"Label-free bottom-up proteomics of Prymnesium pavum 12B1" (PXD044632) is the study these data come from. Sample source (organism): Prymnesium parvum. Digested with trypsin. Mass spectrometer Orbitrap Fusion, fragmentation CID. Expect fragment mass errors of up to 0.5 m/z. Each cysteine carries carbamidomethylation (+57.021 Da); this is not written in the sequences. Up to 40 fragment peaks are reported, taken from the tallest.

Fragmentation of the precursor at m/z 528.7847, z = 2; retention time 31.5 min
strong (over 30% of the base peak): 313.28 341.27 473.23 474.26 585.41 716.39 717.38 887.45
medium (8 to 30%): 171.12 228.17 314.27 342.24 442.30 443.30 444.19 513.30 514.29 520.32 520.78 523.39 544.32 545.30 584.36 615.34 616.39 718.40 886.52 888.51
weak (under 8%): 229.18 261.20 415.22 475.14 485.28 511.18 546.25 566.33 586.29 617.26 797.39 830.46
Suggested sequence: AVGITAAPDNK - almost certain, 99%
Modifications: none
Molecular formula: C45H77N13O16
Calculated monoisotopic mass: 1055.5611 Da
Error: -5.9 ppm
Intensity explained: 40%
Bonds covered: 7 of 10
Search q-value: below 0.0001
Taxon: Prymnesium parvum
Peaks accounted for: b2 (171.12), b3 (228.17), y2 (261.20), a4 (313.28), b4 (341.27), y8²⁺ (415.22), b5 (442.30), y4 (473.23), a6 (485.28), b6 (513.30), y5 (544.32), b7-H2O (566.33), b7 (584.36), y6 (615.34), y7 (716.39), y9 (886.52)